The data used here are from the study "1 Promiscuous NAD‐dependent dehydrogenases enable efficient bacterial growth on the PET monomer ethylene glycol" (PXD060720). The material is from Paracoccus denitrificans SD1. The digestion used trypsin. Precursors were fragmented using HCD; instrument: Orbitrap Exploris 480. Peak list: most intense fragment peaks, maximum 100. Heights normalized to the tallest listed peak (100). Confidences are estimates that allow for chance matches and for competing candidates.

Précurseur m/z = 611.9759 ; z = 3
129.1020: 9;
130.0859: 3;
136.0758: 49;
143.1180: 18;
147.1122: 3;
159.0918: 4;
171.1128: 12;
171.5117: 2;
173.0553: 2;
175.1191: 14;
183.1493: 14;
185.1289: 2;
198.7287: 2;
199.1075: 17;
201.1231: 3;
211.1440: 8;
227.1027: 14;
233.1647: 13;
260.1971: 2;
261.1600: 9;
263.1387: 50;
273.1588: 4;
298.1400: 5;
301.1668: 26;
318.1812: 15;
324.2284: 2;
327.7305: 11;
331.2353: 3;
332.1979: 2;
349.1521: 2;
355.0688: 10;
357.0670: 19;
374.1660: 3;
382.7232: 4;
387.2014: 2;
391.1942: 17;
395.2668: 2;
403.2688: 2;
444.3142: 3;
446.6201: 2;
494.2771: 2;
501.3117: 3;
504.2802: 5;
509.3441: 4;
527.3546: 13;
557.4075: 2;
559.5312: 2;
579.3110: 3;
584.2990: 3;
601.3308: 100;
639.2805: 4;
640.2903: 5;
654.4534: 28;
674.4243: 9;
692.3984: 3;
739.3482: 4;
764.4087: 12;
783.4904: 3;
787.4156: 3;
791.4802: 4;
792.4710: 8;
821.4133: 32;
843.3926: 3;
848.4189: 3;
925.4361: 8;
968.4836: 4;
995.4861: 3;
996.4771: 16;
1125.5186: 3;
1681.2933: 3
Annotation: 601.33: y5, 136.08: immonium Y, 821.41: y7, 301.17: y5²⁺, 143.12: a2, 391.19: y3, 996.48: b9-NH3, 318.18: b3, 183.15: internal PI-CO, 175.12: y1, 233.16: internal FL-CO, 171.11: b2, 261.16: internal FL, 211.14: internal PI, 504.28: y4, 968.48: y8, 584.30: y5-NH3, 201.12: internal LS, 374.17: y3-NH3, 332.20: internal AFL, 349.15: internal FSN
Rank 1: VAFLSFSNFGYPISER
Probability: 0.99
Other possibilities: -
Formula: C87H124N20O24; Error: -2.1 ppm; Intensity explained: 54%; Bonds covered: 8 of 15; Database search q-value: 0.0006; From protein: Malate dehydrogenase (Oxaloacetate-decarboxylating) (NADP(+)), Phosphate acetyltransferase (Pden_0848, A1B0B6); Protein's organism: Paracoccus denitrificans; Residues the ladder does not order: V1-A2, L4-N8, G10-Y11, S14-E15